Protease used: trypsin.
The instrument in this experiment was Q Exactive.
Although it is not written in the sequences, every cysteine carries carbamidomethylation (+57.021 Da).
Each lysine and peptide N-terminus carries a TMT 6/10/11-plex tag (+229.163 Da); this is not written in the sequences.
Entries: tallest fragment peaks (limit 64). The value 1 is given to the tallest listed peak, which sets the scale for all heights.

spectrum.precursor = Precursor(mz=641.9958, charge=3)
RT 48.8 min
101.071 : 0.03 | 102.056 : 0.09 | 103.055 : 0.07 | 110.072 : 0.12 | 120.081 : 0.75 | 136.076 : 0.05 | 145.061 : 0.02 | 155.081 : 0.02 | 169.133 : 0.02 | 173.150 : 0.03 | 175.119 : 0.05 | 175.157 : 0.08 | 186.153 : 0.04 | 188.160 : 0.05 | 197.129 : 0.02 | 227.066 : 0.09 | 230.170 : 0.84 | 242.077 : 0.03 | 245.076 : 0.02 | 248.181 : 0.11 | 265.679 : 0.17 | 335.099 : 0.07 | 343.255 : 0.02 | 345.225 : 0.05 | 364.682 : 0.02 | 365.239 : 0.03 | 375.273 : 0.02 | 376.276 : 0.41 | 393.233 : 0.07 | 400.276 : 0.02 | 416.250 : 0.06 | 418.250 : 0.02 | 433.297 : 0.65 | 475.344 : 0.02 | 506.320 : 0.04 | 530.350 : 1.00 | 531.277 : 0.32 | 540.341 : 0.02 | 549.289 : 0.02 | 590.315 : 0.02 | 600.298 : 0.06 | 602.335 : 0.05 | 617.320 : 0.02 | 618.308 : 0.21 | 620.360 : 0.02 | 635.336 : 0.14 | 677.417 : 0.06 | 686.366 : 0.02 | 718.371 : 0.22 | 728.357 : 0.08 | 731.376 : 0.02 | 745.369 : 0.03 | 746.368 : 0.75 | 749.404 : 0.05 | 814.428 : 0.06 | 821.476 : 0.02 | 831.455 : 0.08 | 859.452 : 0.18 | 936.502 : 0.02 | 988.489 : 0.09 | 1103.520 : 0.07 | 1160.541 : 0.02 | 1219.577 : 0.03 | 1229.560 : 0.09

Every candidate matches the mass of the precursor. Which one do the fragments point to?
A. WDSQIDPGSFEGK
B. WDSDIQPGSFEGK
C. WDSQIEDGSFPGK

Answer: C
Matches (b and y ions) = 7 for A, 5 for B and 15 for C.

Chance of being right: 0.99
Peak labels: 101.07 -> imm Q | 102.06 -> imm E | 120.08 -> imm F | 145.06 -> GS internal | 155.08 -> PG internal | 227.07 -> ED-H2O internal | 230.17 -> tag ion | 245.08 -> ED internal | 265.68 -> y3(2+) | 376.28 -> y1 | 416.25 -> b1 | 433.30 -> y2 | 530.35 -> y3 | 531.28 -> b2 | 590.32 -> a3 | 600.30 -> b3-H2O | 618.31 -> b3 | 677.42 -> y4 | 718.37 -> a4 | 728.36 -> b4-H2O | 746.37 -> b4 | 821.48 -> y6 | 831.46 -> a5 | 859.45 -> b5 | 936.50 -> y7 | 988.49 -> b6 | 1103.52 -> b7 | 1160.54 -> b8 | 1229.56 -> b9-H2O